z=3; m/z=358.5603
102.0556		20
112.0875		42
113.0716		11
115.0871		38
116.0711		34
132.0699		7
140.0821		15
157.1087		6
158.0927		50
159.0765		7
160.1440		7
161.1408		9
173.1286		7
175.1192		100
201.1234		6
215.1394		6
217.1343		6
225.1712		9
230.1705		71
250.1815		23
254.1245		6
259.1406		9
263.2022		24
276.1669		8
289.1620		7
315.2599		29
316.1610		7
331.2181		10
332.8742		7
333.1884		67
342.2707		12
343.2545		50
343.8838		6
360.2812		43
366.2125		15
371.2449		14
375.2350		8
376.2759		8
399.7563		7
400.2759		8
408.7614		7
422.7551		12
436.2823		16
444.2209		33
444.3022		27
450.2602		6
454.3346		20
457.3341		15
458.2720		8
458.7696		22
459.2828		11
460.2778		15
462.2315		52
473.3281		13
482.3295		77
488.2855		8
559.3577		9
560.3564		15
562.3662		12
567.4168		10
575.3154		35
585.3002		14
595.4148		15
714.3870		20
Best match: [TMT6plex]-IRIEGTR
Assignment confidence: firm, 99%
Mods: a TMT 6/10/11-plex tag on the N-terminus; Elemental formula: C43[13C]4H85N14[15N]O13; Error: +3.2 ppm; Cleavages seen: 6 of 6; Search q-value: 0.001; Protein match: Titin (Ttn, A2ASS6); Protein's organism: Mus musculus; Stretches of unproven order: none
Ion assignments:
m/z 175.1192: y1+
m/z 482.3295: b2-NH3+
m/z 230.1705: cleaved tag
m/z 333.1884: y3+
m/z 462.2315: y4+
m/z 158.0927: y1-NH3+
m/z 343.2545: b1+
m/z 112.0875: immonium R-NH3
m/z 575.3154: y5+
m/z 444.2209: y4-H2O+
m/z 315.2599: a1+
m/z 250.1815: b2++
m/z 714.3870: y6-NH3+
m/z 102.0556: immonium E
m/z 366.2125: y6++
m/z 595.4148: b3-NH3+
m/z 371.2449: b4++
m/z 259.1406: y2-NH3+
m/z 276.1669: y2+
m/z 159.0765: internal GT
m/z 316.1610: y3-NH3+
m/z 399.7563: b5++
m/z 157.1087: y1-H2O+

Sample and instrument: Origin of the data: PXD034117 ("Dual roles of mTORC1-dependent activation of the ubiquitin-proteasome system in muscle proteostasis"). Sample species: Mus musculus. The sample: material: skeletal muscle. Digestion enzyme: trypsin. Instrument = Q Exactive HF.